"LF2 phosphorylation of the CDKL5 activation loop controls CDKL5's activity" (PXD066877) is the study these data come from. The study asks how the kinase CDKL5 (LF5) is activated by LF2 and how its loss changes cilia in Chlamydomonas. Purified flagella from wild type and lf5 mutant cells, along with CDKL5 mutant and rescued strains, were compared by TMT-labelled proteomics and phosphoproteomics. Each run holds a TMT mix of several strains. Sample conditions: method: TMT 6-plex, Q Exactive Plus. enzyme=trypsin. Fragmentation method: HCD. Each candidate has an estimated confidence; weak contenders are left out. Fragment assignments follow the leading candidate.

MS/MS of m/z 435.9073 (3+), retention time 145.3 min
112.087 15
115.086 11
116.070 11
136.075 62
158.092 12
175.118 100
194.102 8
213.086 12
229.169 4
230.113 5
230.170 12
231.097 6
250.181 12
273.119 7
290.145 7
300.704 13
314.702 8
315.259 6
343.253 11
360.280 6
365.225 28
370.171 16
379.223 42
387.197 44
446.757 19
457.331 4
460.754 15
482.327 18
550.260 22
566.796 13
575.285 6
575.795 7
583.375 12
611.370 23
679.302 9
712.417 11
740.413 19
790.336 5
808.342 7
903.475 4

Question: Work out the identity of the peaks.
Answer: 112.087 [immonium R-NH3]; 136.075 [immonium Y]; 158.092 [y1-NH3]; 175.118 [y1]; 230.170 [tag ion]; 250.181 [b2++]; 314.702 [b3++]; 315.259 [a1]; 343.253 [b1]; 379.223 [b4++]; 460.754 [b5++]; 482.327 [b2-NH3]; 611.370 [b3-NH3]; 740.413 [b4-NH3]; 790.336 [y6-NH3]; 903.475 [b5-NH3]

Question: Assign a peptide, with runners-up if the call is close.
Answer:
1. [TMT6plex]-LREEYPNR [0.98]